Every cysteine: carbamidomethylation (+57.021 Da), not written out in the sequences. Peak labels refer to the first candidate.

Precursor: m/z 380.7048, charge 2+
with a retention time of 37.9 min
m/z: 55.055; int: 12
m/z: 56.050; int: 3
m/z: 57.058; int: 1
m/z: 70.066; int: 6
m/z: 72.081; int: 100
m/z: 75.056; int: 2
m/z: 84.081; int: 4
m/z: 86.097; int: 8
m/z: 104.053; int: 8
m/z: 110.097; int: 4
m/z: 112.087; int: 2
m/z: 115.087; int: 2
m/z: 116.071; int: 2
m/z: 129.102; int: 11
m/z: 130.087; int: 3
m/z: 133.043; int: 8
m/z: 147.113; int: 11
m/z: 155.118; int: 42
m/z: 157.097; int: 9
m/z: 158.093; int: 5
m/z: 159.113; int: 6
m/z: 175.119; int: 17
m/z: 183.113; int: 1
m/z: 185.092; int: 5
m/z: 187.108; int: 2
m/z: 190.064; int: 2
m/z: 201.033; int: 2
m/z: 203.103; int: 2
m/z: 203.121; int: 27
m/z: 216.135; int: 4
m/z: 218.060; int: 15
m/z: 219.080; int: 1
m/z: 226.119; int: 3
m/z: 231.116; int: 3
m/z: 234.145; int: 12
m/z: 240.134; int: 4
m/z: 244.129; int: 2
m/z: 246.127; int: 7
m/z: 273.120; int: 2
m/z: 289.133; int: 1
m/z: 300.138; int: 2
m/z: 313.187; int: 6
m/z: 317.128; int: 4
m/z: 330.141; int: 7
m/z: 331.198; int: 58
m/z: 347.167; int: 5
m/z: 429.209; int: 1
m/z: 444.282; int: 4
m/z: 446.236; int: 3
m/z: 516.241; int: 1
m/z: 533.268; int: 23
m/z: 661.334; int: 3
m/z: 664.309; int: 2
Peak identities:
ion	m/z
y1	147.113
y2	234.145
y3	331.198
y4	444.282
y6	661.334
b2	157.097
b3	317.128
y1-NH3	130.087
y2-H2O	216.135
y3-H2O	313.187
a2	129.102
a3	289.133
internal-PS	185.092
internal-GC-CO	190.064
internal-GC	218.060
imm P	70.066
imm V	72.081
imm K-NH3	84.081
imm L/I	86.097
imm C(cam)	133.043
Candidate: VGCIPSK (almost certain)
Mods: only the fixed ones
Chemical formula: C32H57N9O10S
Theoretical neutral mass: 759.3949 Da
Mass error: +0.2 ppm
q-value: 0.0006

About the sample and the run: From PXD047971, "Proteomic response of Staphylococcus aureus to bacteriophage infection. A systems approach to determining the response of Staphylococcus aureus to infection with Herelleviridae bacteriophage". Source organism: Staphylococcus aureus. The sample: strain: SA191REV (sequence type 239); material: cells; medium: LB. The sample was digested using trypsin. Instrument for these spectra: Q Exactive HF.